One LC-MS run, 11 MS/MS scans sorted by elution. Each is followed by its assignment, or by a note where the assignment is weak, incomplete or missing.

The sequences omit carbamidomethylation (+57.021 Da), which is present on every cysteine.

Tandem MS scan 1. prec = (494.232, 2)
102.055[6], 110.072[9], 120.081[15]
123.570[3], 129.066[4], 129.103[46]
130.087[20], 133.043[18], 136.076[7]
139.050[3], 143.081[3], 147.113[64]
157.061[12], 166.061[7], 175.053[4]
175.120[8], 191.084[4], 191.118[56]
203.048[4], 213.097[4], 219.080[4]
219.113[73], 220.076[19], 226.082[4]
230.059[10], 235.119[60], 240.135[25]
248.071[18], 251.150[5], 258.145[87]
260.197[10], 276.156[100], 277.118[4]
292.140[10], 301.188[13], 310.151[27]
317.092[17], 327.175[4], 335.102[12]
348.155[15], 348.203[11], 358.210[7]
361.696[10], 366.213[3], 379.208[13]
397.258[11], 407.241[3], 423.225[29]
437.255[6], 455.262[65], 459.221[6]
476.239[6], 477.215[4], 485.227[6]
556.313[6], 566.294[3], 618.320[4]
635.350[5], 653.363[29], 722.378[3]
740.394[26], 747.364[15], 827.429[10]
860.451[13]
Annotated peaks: y1-H2O+ 129.10 | y1-NH3+ 130.09 | a1+ 133.04 | y1+ 147.11 | a2+ 220.08 | b2-H2O+ 230.06 | b2+ 248.07 | y3+ 301.19 | b3-H2O+ 317.09 | b3+ 335.10 | y4+ 358.21 | y8-H2O++ 361.70 | y5+ 455.26 | p-H2O++ 485.23 | y6+ 556.31 | y7-H2O+ 635.35 | y7+ 653.36 | y8-H2O+ 722.38 | y8+ 740.39 | y9+ 827.43
Leading candidate: CSSPTPGPGK
Estimated probability: 99%
Modifications: only the fixed ones
Formula: C40H66N12O15S
Explained intensity: 36%

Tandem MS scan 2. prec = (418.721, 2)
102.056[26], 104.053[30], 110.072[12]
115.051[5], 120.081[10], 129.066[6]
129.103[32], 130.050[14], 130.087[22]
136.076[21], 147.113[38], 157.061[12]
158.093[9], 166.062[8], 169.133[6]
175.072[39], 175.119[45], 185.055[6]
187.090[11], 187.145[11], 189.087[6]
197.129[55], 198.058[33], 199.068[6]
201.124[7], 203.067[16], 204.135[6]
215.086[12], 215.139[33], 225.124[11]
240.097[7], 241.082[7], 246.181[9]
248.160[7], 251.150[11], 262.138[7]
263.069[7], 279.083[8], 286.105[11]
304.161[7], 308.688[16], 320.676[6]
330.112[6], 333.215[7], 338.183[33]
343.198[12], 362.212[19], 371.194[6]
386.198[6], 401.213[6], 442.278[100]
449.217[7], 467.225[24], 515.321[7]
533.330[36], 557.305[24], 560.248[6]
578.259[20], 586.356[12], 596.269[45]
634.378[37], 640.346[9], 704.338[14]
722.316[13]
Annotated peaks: y1-H2O+ 129.10 | y1-NH3+ 130.09 | y1+ 147.11 | a2+ 175.07 | b2-H2O+ 185.06 | b2+ 203.07 | y2+ 246.18 | b3-H2O+ 286.11 | y6-H2O++ 308.69 | y3+ 333.22 | y5-H2O+ 515.32 | y5+ 533.33 | y6+ 634.38
Leading candidate: DSTLSSVK
Estimated probability: 80%

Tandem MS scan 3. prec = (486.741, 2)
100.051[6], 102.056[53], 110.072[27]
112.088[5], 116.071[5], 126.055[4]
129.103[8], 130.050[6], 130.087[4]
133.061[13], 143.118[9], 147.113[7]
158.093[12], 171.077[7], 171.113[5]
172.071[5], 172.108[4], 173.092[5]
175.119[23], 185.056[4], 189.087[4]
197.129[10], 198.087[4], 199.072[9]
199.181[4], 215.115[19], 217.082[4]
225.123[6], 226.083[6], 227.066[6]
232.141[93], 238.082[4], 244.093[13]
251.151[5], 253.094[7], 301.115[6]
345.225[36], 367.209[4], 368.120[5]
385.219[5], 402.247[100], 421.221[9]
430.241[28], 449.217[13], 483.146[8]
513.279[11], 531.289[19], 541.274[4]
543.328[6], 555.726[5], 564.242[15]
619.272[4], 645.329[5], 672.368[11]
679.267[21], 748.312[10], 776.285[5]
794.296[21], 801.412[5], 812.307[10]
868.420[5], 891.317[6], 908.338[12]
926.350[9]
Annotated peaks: immonium E 102.06 | immonium R-NH3 112.09 | y1-NH3+ 158.09 | b2+ 172.07 | y1+ 175.12 | b3+ 301.12 | y4+ 430.24 | y5+ 543.33 | y6+ 672.37 | y7+ 801.41
Leading candidate: NGEEIPGTR
Estimated probability: 85%
Modifications: none
Formula: C39H65N13O16
Explained intensity: 19%
Likely also present: ESLHDDDNEGLGR [z=3] - b2+ 217.08 | y2+ 232.14 | y3+ 345.23 | y4+ 402.25 | y5+ 531.29 | y6+ 645.33 | b7+ 812.31 | b8+ 926.35

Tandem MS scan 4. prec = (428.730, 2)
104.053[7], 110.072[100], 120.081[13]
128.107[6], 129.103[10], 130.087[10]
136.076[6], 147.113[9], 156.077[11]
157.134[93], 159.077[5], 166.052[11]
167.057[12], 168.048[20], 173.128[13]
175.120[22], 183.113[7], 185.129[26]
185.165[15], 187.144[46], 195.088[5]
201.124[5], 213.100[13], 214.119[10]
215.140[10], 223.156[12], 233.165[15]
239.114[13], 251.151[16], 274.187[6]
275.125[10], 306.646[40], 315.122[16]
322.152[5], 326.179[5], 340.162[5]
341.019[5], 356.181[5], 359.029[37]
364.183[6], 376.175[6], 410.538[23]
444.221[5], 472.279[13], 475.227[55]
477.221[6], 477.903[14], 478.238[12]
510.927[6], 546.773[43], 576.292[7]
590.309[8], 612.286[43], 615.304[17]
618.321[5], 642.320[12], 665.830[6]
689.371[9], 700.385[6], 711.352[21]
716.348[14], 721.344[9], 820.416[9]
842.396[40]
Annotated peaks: immonium H 110.07 | y1+ 156.08 | a2+ 187.14 | y2-H2O+ 195.09 | y2+ 213.10 | b2+ 215.14 | y3+ 326.18 | y7+ 642.32
Leading candidate: TLSSAALGH
Estimated probability: 45%
Likely also present: ALVTTHHLMVHGNER [z=4] - y1+ 175.12 | b2+ 185.13 | y4+ 475.23 | y5+ 612.29 | y6+ 711.35 | y7+ 842.40

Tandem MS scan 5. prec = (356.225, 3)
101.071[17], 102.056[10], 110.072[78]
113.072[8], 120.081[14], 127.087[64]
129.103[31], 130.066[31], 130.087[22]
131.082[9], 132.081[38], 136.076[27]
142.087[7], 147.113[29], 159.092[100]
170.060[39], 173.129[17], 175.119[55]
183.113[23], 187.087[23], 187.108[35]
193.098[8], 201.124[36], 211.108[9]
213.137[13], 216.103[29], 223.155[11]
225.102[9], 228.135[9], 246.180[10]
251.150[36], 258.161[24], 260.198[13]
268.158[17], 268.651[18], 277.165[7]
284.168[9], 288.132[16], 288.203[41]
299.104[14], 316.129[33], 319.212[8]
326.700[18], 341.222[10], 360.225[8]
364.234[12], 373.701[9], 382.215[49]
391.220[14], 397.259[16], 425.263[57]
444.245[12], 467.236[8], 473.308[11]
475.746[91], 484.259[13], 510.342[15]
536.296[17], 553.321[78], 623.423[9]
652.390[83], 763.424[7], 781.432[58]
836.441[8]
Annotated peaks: immonium H 110.07 | y1-H2O+ 129.10 | y1-NH3+ 130.09 | y1+ 147.11 | y2+ 260.20 | b6-H2O++ 326.70 | y3+ 397.26 | b4+ 444.25 | y4+ 510.34 | y5+ 623.42
Leading candidate: DTKVILHLK
Estimated probability: 70%
Next best: TLGITALHIK - 10%
Likely also present: VWEVQHLR [z=3] - y1+ 175.12 | y2+ 288.20 | y3+ 425.26 | y4+ 553.32 | y5+ 652.39 | y6+ 781.43

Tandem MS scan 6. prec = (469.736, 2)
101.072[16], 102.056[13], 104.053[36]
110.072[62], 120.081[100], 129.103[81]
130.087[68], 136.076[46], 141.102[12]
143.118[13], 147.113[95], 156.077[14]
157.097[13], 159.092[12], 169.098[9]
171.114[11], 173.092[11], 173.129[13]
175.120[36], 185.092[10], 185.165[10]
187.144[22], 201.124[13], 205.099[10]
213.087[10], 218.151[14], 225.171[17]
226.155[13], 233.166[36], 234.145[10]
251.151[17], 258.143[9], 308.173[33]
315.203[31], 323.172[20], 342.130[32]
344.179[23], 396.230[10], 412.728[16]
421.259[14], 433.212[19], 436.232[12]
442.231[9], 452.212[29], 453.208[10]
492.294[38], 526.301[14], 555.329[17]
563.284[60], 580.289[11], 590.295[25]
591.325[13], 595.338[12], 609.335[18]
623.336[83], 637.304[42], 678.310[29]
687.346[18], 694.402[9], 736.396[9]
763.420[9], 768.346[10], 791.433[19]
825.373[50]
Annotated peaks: immonium M 104.05 | immonium F 120.08 | y1-H2O+ 129.10 | y1-NH3+ 130.09 | y1+ 147.11 | a2+ 233.17 | y2+ 234.15 | y5+ 563.28 | y6+ 678.31 | y7+ 825.37
Leading candidate: IFDPTMSK
Estimated probability: 85%
Modifications: none
Formula: C42H67N9O13S
Explained intensity: 35%

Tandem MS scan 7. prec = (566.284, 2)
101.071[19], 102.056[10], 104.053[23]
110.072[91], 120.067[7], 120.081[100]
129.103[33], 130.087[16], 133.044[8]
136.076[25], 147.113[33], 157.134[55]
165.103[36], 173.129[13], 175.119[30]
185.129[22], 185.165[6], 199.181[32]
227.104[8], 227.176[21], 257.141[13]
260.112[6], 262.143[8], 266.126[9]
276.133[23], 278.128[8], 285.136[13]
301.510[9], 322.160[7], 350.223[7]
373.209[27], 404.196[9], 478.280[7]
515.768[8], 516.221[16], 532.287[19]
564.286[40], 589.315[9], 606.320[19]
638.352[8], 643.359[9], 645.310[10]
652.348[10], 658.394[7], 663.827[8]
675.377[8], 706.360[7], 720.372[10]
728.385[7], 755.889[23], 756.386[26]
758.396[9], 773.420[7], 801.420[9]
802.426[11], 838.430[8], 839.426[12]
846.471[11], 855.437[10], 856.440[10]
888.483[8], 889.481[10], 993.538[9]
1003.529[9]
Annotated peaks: no assignments
Leading candidate: no reliable match

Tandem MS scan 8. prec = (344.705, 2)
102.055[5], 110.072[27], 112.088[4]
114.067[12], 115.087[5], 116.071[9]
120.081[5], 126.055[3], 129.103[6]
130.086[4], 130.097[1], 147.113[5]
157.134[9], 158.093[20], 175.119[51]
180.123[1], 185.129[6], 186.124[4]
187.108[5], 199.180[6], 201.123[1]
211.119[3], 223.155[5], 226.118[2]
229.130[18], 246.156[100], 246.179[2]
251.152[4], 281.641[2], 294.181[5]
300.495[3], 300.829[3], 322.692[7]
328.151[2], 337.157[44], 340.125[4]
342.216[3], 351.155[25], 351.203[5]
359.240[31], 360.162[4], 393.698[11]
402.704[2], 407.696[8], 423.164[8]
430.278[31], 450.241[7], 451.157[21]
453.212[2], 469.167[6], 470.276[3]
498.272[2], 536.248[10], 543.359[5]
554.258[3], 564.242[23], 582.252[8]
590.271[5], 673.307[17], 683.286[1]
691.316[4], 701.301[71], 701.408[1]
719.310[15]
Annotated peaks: no assignments
Leading candidate: no peptide assigned

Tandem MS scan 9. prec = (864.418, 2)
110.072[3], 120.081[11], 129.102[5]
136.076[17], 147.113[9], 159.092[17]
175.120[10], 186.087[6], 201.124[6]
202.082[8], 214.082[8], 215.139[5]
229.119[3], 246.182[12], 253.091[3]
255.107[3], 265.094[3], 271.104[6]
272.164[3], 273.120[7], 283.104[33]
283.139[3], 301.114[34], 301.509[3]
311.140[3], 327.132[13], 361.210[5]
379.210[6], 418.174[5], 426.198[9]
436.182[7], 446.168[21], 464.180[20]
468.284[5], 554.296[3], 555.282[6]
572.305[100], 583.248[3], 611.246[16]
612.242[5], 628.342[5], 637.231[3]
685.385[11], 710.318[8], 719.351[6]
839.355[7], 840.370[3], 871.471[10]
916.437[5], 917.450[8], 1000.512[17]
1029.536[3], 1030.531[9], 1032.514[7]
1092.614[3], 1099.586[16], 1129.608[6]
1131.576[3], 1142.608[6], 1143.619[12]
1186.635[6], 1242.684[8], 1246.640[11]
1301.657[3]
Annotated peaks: no assignments
Leading candidate: not identified

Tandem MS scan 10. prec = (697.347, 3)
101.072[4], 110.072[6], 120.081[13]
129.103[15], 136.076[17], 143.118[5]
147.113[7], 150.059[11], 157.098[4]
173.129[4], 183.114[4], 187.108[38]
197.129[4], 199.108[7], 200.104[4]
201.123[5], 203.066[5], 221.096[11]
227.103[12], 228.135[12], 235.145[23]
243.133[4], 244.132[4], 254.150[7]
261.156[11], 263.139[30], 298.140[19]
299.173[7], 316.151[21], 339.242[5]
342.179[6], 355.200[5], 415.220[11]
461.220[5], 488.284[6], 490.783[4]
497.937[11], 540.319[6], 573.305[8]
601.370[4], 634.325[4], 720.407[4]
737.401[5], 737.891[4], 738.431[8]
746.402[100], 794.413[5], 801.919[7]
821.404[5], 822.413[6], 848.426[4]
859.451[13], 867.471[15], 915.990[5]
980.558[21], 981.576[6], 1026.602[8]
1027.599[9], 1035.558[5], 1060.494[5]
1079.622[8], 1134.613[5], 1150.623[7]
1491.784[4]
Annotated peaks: no assignments
Leading candidate: no peptide assigned

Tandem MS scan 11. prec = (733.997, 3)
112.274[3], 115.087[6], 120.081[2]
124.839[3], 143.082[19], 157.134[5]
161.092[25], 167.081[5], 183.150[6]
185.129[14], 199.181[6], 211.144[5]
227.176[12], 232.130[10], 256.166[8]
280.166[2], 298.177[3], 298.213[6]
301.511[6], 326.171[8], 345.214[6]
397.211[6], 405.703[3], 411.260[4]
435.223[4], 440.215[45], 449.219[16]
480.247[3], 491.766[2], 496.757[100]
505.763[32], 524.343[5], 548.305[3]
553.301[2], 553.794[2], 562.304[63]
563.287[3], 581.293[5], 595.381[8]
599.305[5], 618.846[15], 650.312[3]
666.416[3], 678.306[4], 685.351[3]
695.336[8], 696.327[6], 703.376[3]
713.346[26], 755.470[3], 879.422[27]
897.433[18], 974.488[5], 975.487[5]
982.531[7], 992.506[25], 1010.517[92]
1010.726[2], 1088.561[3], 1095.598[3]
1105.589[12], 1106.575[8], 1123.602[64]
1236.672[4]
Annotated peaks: no assignments
Leading candidate: unidentified

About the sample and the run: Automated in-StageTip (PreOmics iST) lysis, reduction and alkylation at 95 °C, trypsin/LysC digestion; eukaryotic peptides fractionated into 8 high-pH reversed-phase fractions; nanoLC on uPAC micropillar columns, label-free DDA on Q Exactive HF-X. Protease used: trypsin. The peptide ions were fragmented by HCD.